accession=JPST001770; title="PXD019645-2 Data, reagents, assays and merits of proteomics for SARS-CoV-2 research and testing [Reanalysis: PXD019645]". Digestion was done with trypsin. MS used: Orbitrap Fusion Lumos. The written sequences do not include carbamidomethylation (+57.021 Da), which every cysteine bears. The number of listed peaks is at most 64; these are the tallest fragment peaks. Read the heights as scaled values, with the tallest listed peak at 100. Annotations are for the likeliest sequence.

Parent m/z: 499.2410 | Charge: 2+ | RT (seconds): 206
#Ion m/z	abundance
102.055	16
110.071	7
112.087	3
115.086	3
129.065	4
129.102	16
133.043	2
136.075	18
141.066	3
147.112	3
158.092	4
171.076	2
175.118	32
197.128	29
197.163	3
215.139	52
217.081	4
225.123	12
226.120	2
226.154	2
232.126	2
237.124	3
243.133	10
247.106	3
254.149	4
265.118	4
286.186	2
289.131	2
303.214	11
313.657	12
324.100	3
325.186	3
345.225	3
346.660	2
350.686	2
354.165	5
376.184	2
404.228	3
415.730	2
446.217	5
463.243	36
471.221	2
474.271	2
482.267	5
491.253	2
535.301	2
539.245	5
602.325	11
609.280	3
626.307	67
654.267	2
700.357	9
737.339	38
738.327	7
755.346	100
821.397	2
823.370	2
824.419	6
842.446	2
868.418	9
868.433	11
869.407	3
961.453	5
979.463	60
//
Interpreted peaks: 102.055 a1, 112.087 Imm-R-17, 133.043 Imm-C(cam), 136.075 Imm-Y, 158.092 y1-17, 175.118 y1, 215.139 a2, 225.123 b2-18, 243.133 b2, 286.186 y2-17, 289.131 CK internal, 303.214 y2, 313.657 y4^2, 324.100 YC internal, 354.165 b3-18, 446.217 y3-17, 463.243 y3, 609.280 y4-17, 626.307 y4, 737.339 y5-18, 738.327 y5-17, 755.346 y5, 823.370 b6, 868.433 y6
Proposed sequence: ELEYCKR
Estimated probability: 0.99
Elemental formula: C42H68N12O14S | Monoisotopic mass: 996.4699 Da | Error: -2.4 ppm | Explained intensity: 65% | Bonds covered: 6 of 6 | Precursor neutral mass: 996.467 Da | Order not shown by the fragments: none